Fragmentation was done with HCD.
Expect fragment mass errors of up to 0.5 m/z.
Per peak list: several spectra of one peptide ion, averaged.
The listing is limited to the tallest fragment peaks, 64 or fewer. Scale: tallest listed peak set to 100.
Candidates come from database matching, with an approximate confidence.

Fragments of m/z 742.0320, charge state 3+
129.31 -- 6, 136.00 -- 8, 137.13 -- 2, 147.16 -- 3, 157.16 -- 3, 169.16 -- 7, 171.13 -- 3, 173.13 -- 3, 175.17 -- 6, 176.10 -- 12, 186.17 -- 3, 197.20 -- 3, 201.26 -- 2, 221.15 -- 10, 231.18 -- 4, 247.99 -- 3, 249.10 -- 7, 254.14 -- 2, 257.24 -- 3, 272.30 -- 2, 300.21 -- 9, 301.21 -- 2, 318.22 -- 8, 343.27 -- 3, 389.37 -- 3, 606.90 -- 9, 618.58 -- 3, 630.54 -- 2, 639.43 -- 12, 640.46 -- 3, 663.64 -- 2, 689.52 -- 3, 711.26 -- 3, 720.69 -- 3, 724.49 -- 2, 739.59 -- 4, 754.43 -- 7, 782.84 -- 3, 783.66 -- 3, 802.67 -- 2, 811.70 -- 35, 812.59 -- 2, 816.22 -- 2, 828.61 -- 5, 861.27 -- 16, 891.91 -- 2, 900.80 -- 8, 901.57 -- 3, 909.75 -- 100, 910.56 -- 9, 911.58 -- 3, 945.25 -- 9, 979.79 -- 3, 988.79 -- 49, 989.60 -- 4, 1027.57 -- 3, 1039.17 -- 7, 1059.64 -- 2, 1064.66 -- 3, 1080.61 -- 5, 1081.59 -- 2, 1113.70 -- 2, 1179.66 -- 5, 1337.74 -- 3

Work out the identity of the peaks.
Imm-Y (136.00); y1-H2O+ (157.16); y1+ (175.17); a2+ (221.15); b2-H2O+ (231.18); b2+ (249.10); y2-NH3+ (257.24); b3-H2O+ (318.22); y17+++ (606.90); y5+ (639.43); y5+ isotope (640.46); y13++ (739.59); y6+ (754.43); y15++ (811.70); y16++ (861.27); y17++ (909.75); y18++ (945.25); y19++ (988.79); y20++ (1039.17); y9+ (1080.61); y9+ isotope (1081.59); b14-H2O+ (1337.74)

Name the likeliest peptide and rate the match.
FTSAPVGSGLARPNDDYMAVR, probability 0.99

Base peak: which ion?
m/z 909.75 is labelled y17++, which refers to the last 17 residues (PVGSGLARPNDDYMAVR), charge 2+.

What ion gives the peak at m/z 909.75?
The identity of the m/z 909.75 peak is y17++: the last 17 residues (PVGSGLARPNDDYMAVR), charge 2+.